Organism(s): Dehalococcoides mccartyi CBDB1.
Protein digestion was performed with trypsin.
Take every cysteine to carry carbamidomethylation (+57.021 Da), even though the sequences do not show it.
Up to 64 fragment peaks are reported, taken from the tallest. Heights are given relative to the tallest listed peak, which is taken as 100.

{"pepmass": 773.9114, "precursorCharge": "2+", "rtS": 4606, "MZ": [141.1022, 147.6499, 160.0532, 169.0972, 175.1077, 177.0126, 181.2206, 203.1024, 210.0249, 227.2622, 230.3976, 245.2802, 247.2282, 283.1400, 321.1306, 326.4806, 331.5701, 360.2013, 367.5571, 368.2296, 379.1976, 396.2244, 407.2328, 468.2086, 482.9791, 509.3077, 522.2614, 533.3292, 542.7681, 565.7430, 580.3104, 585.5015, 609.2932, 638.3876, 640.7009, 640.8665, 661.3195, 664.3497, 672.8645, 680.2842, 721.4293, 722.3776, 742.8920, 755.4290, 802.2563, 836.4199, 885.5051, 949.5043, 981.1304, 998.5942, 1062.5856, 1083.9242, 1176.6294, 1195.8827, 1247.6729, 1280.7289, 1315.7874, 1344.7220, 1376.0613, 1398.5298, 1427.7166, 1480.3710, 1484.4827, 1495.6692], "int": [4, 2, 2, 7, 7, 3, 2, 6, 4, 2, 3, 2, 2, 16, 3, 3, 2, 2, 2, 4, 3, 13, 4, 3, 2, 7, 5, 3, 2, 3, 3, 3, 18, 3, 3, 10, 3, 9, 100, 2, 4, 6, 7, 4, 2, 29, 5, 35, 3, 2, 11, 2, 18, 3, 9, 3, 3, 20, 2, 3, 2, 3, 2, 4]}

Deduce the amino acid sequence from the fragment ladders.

Neutral precursor mass: 1545.808 Da, from m/z 773.9114 at charge 2+.

y ladder, starting at 19.018 for water plus a proton, read from the C-terminus:
y ion 407.2328: +388.2150 = residues left unassigned
y ion 522.2614: +115.0286 = D
y ion 609.2932: +87.0318 = S
y ion 722.3776: +113.0844 = L/I
y ion 836.4199: +114.0423 = N
y ion 949.5043: +113.0844 = L/I
y ion 1062.5856: +113.0813 = L/I
y ion 1176.6294: +114.0438 = N
y ion 1247.6729: +71.0435 = A
y ion 1344.7220: +97.0491 = P
Final y -> MH+: 202.09 = a gap that may be A + M, or T + T (this step gives no order)

The steps fix <202.09>PANLLNLSD<388.2150>, where a mass stands for residues that they leave open. L stands for leucine or isoleucine, which have the same mass.

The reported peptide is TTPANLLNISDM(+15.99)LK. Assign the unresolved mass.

TT weighs 202.095, for the gap of 202.09.
M(+15.99)LK weighs 388.214, for the gap of 388.2150.
Calculated mass 1545.807 Da; observed 1545.808 Da.

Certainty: confident
Identified fragments: int(PA-CO) 141.1022, int(PA) 169.0972, a2 175.1077, b2 203.1024, int(PAN) 283.1400, int(PANL) 396.2244, y3 407.2328, b5-NH3 468.2086, int(PANLL) 509.3077, y4 522.2614, b6-H2O 580.3104, y5 609.2932, y12-CH4SO^2 640.8665, y12-NH3^2 664.3497, y12^2 672.8645, y6 722.3776, y7 836.4199, y8-CH4SO 885.5051, y8 949.5043, y9-CH4SO 998.5942, y9 1062.5856, y10 1176.6294, y11 1247.6729, y12-CH4SO 1280.7289, y12 1344.7220